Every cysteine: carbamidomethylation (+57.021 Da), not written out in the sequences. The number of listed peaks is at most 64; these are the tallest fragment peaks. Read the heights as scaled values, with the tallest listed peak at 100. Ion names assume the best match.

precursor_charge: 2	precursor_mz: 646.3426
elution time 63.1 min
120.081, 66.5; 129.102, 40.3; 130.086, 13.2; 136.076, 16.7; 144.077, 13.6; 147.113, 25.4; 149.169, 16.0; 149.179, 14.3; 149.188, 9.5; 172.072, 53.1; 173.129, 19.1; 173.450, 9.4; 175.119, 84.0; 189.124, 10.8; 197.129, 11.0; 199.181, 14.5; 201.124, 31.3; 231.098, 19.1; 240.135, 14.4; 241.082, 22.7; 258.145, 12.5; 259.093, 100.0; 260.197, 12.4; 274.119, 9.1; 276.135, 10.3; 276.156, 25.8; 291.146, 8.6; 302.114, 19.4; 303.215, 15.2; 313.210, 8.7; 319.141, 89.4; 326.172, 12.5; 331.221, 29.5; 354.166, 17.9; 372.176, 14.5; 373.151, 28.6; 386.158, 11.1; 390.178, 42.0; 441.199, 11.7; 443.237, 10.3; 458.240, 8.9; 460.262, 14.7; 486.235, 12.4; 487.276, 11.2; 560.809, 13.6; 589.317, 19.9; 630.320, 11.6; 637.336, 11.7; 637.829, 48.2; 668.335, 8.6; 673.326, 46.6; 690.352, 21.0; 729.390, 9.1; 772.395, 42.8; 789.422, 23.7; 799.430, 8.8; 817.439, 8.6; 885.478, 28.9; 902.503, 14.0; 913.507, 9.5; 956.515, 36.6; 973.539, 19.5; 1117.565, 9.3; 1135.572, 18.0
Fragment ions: 175.12 y(1) +R; 331.22 y(2) +R; 460.26 y(3) +E; 690.35 y(5) +TE; 789.42 y(6) +V; 902.50 y(7) +L; 973.54 y(8) +A; 487.28 y(8)++; 560.81 y(9)++ +F; 589.32 y(10)++ +G; 172.07 b(2) +NG; 319.14 b(3) +F; 390.18 b(4) +A; 1117.57 b(10); 313.21 y(2)-H2O; 443.24 y(3)-NH3; 673.33 y(5)-NH3; 772.40 y(6)-NH3; 885.48 y(7)-NH3; 956.52 y(8)-NH3; 302.11 b(3)-NH3; 373.15 b(4)-NH3; 486.24 b(5)-NH3; 144.08 a(2); 291.15 a(3); 637.34 precursor-H2O++; 637.83 precursor-NH3++; 173.13 int. VT-CO; 201.12 int. VT; 231.10 int. TE; 241.08 int. EE-H2O; 259.09 int. EE; 276.14 int. GFA; 120.08 Imm-F
Potential peptides:
#1 NGFALVTEERR (99%)
Precursor error: +2.0 ppm | Intensity explained: 71% | Bond coverage: 9 of 10 | Measured neutral mass: 1290.671 Da | Stretches of unproven order: T7-E8

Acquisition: The sample was prepared from Fusobacterium nucleatum subsp. nucleatum ATCC 23726. Experimental condition: strain: ATCC 23726; material: cells; genome: NZ_CP028109.1. The proteins underwent trypsin digestion. Run on Orbitrap Fusion, fragmented with HCD.